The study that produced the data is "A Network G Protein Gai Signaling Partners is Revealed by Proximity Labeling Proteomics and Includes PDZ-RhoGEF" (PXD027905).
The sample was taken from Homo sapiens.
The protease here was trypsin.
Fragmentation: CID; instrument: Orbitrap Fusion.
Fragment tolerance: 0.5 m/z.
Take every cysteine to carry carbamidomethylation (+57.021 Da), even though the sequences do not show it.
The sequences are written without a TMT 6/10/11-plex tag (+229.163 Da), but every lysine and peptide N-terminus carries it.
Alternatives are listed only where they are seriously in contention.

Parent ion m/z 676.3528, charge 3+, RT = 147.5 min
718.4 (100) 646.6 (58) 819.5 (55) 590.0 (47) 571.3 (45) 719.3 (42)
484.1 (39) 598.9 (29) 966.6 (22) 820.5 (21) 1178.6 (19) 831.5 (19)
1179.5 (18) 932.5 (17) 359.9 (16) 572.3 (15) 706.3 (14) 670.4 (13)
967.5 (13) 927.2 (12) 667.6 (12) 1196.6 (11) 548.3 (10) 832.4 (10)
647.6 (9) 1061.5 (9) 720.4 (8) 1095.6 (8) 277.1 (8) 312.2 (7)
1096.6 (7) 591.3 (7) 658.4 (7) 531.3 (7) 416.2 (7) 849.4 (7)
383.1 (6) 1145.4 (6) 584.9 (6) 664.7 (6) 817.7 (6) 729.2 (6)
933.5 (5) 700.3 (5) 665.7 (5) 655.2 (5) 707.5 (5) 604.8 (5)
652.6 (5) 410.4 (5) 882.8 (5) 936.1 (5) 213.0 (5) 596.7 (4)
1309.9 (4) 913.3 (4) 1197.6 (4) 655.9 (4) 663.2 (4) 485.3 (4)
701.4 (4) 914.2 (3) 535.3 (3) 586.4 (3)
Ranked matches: {"FVDDLFETIFSTAHR": "confident"}
Mods: only the fixed ones
Molecular formula: C91[13C]4H140N21[15N]O27
Theoretical neutral mass: 2026.0363 Da
Mass error: +0.1 ppm
Bond coverage: 11 of 14
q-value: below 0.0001
Order not shown by the fragments: F1-D3, S11-T12
Fragment ions: 312.2 y2; 359.9 y6++; 383.1 y3; 416.2 y7++; 484.1 b6++ or y4; 531.3 y9++; 548.3 b7++; 571.3 y5; 572.3 y5 isotope; 590.0 b8-H2O++; 591.3 b3; 598.9 b8++; 604.8 y10++; 646.6 b9-H2O++; 670.4 parent-H2O+++; 700.3 y6-H2O; 706.3 b4; 707.5 b4 isotope; 718.4 y6; 719.3 y6 isotope; 819.5 b5; 820.5 b5 isotope; 831.5 y7; 832.4 y7 isotope; 927.2 b14++; 932.5 y8; 933.5 y8 isotope; 966.6 b6; 967.5 b6 isotope; 1061.5 y9; 1095.6 b7; 1178.6 b8-H2O; 1196.6 b8; 1197.6 b8 isotope